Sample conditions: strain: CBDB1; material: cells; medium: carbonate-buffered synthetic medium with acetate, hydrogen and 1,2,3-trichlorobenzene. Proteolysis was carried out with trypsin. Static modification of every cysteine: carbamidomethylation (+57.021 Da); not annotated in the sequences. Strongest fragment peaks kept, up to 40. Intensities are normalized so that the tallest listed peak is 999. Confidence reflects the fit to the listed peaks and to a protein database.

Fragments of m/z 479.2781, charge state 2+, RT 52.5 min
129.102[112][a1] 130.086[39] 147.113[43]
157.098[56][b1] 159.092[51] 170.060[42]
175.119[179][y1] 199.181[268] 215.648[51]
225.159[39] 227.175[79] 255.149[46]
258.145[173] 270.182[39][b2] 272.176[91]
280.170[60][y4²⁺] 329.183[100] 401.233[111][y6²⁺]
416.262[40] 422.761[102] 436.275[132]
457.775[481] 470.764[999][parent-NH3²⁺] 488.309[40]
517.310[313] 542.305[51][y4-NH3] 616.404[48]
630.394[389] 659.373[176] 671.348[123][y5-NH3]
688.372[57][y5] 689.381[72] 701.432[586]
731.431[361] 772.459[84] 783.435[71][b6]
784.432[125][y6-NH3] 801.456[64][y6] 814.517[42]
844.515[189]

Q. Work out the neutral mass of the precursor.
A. Neutral mass = 2 × (m/z − 1.00728) = 956.542 Da.

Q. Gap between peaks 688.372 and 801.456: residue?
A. Difference 113.084, in line with leucine or isoleucine (L/I) (residue mass 113.084).

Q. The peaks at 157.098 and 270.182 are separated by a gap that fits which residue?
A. They sit 113.084 apart, and that matches leucine or isoleucine (L/I) (residue mass 113.084).

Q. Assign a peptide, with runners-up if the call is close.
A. [Carbamyl]-IIEEVRR [good]

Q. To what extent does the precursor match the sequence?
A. Since the calculated m/z is 479.2774, the error works out to +1.4 ppm.

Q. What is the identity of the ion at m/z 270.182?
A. You are looking at b2 at m/z 270.182, which corresponds to the first 2 residues (II), charge 1+.

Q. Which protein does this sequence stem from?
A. K(+)-insensitive pyrophosphate-energized proton pump (hppA, A0A916KMB5), residues 549 to 555.

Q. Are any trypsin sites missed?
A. 1, namely after R6.